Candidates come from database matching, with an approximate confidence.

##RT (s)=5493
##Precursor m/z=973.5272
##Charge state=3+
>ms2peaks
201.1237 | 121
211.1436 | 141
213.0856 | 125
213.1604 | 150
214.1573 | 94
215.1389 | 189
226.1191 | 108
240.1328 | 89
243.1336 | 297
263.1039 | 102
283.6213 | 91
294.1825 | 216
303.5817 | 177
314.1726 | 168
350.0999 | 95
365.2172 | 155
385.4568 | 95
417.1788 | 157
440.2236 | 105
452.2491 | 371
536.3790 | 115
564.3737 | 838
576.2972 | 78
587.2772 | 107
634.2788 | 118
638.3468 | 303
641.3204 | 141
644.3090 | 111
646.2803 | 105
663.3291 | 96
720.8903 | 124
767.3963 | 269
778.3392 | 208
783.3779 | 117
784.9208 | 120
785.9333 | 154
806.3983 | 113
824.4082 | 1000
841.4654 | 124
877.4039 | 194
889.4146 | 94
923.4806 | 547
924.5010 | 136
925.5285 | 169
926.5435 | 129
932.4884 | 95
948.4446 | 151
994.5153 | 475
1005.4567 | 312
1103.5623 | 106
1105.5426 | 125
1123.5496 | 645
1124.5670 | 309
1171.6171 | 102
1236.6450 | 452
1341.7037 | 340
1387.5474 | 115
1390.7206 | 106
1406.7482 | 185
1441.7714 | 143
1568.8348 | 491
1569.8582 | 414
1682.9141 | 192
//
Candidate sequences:
1. IKPLLPYTPGFDVAGIIEAVGESVSAFK | 90%
Mods: none; Elemental formula: C138H216N30O39; Calculated mass: 2917.5841 Da; Error: -8.3 ppm; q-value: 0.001
Peaks accounted for:
| m/z | ion |
|---|---|
| 294.18 | y2 |
| 314.17 | int. IEA |
| 365.22 | y3 |
| 417.18 | int. PGFD |
| 452.25 | y4 |
| 587.28 | int. PGFDVA |
| 638.35 | y6 |
| 767.40 | y7 |
| 806.40 | y8-H2O |
| 824.41 | y8 |
| 923.48 | y9 |
| 994.52 | y10 |
| 1105.54 | y11-H2O |
| 1123.55 | y11 |
| 1236.65 | y12 |
| 1406.75 | y14 |
| 1569.86 | b15 |

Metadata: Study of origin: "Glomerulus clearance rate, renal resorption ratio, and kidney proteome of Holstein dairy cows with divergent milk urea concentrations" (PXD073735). Organism: Bos taurus. Sample conditions: strain: German Holstein; material: kidney cortex and medulla; medium: total mixed ration, 15% crude protein. The peptides result from digestion with trypsin. Acquired on Q Exactive HF.